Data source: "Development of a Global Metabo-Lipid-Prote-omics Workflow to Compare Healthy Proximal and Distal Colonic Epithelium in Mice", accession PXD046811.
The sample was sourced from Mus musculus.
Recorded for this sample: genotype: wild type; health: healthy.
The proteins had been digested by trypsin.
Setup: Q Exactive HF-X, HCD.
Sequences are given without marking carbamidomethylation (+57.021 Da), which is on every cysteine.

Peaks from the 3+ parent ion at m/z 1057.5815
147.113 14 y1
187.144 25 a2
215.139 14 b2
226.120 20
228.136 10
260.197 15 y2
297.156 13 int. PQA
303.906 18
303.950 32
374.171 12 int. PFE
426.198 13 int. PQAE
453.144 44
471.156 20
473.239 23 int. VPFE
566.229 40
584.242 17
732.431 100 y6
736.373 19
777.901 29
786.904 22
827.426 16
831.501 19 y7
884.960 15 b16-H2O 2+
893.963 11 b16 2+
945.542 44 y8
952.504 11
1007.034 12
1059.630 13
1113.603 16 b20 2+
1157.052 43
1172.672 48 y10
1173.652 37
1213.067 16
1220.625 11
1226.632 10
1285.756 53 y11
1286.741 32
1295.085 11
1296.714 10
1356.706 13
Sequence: TLPQAEALDKVYQIDTVINLNVPFEVIK
ID confidence: probable
Not ruled out: -
Modified residues: none | Molecular formula: C146H236N34O44 | Precursor error: -1.5 ppm | Share of listed intensity explained: 46% | Protein match: GTP:AMP phosphotransferase AK3, mitochondrial (Ak3, Q9WTP7) | Observed mass: 3169.723 Da